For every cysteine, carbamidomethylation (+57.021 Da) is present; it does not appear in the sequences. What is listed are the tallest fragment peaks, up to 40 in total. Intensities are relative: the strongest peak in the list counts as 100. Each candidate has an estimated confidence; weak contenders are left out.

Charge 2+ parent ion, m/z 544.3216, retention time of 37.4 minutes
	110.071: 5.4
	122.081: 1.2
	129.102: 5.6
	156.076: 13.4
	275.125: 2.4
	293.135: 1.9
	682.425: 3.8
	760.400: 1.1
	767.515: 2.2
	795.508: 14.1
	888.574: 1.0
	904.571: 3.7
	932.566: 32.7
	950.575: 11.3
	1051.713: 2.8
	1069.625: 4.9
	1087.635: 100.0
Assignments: y1 +H at 156.076 | y2 +H at 293.135 | b6 at 682.425 | b7 +L at 795.508 | b8 +H at 932.566 | y2-H2O at 275.125 | a7 at 767.515 | a8 at 904.571 | p at 1087.635 | imm H at 110.071
Candidate: RVAELILHH (strong)
Modified residues: none
Calculated monoisotopic mass: 1086.6298 Da
Explained intensity: 87%
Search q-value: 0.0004
Species: Homo sapiens
Observed mass: 1086.629 Da

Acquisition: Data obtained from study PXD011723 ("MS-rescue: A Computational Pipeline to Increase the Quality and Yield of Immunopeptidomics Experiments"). Derived from Homo sapiens. Prep note: protease digestion skipped. Source instrument: Orbitrap Fusion Lumos.